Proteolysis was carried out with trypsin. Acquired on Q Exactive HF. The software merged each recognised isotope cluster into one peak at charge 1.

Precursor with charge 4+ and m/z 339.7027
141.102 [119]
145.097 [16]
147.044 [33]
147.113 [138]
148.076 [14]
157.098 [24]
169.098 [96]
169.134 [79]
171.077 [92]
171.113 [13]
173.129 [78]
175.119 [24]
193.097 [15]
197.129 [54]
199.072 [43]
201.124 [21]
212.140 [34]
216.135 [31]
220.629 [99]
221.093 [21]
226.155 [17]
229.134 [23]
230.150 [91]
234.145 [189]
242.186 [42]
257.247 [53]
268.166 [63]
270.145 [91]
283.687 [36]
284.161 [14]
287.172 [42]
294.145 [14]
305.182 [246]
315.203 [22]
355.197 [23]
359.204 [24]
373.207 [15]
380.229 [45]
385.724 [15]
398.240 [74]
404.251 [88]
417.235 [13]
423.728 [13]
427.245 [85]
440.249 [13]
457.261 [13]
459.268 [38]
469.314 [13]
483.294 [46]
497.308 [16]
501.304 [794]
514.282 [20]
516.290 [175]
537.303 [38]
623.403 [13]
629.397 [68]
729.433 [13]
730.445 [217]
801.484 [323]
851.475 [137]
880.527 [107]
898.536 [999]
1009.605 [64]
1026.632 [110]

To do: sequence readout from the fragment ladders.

The neutral mass calculated from the precursor m/z 339.7027 and charge 4+ is 1354.782 Da.

y series from the C-terminal end, starting value H2O + H+ (19.018):
y1 147.113: +128.095 = K
y2 234.145: +87.032 = S
y3 305.182: +71.037 = A
y4 404.251: +99.069 = V
y5 501.304: +97.053 = P
y6 629.397: +128.093 = K
y7 730.445: +101.048 = T
y8 801.484: +71.039 = A
y9 898.536: +97.052 = P
y10 1026.632: +128.096 = K
Last y ion to MH+: 329.16 = a gap (residues unknown)

Sequence with mass gaps: [329.16 Da]KPATKPVASK.

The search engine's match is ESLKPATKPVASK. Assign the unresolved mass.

The gap of 329.16 is ESL, calculated 329.159.
Calculated mass 1354.782 Da; observed 1354.782 Da.

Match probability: 0.99
Interpreted peaks: 147.113 y1, 234.145 y2, 305.182 y3, 404.251 y4, 501.304 y5, 629.397 y6, 315.203 y6++, 730.445 y7, 801.484 y8, 898.536 y9, 1026.632 y10, 216.135 y2-H2O, 287.172 y3-H2O, 483.294 y5-H2O, 880.527 y9-H2O, 1009.605 y10-NH3, 199.072 b2-H2O, 440.249 b4-H2O, 220.629 b4-H2O++, 537.303 b5-H2O, 355.197 b7-H2O++, 141.102 int. PA-CO, 169.098 int. PA, 169.134 int. PV-CO, 171.113 int. VA, 173.129 int. SL-CO, 197.129 int. PV, 201.124 int. SL, 212.140 int. TK-H2O, 226.155 int. KP, 230.150 int. TK, 242.186 int. LK, 268.166 int. PVA, 270.145 int. PAT, 398.240 int. KPAT